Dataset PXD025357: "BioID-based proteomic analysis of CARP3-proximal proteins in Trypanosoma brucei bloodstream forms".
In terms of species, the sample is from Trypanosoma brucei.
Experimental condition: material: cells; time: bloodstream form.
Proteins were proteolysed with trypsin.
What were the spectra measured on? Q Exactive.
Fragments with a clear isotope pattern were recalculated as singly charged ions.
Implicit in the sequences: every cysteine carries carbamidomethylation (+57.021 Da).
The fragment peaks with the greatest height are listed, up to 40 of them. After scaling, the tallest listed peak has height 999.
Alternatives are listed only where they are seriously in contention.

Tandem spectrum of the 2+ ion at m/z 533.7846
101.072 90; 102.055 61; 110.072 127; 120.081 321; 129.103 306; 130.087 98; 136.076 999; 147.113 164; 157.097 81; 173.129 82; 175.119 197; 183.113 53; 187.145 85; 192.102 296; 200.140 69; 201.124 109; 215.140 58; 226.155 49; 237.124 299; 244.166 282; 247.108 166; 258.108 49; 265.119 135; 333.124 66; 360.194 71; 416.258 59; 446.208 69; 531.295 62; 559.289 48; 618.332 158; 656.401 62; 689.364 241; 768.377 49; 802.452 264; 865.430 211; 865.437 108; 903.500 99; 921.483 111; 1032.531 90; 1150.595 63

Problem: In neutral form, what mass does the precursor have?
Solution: The m/z less the proton mass (1.00728), all multiplied by 2, is 1065.555 Da.

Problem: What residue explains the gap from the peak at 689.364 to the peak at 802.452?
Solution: The gap amounts to 113.088; the matching residue is leucine or isoleucine (L/I) at residue mass 113.084.

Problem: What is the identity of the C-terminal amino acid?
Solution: Lysine [K].

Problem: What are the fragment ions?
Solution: 147.113 [y(1) +K], 244.166 [y(2) +P], 618.332 [y(5) +TCI], 689.364 [y(6) +A], 802.452 [y(7) +L], 903.500 [y(8) +T], 265.119 [b(2) +YT], 129.103 [y(1)-H2O], 130.087 [y(1)-NH3], 226.155 [y(2)-H2O], 247.108 [b(2)-H2O], 360.194 [b(3)-H2O], 237.124 [a(2)], 187.145 [internal TL-CO], 215.140 [internal TL], 333.124 [internal ATC], 446.208 [internal LATC], 136.076 [Imm-Y]

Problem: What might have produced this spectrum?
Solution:
1. YTLATCIPK (0.99)

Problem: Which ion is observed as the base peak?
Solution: m/z 136.076 is labelled Imm-Y, which refers to the immonium ion of tyrosine.

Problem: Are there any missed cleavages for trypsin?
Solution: Count: 0.

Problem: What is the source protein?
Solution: Phospholipid-transporting ATPase, putative (Tb11.52.0018, Q382N5), residues 44 to 52.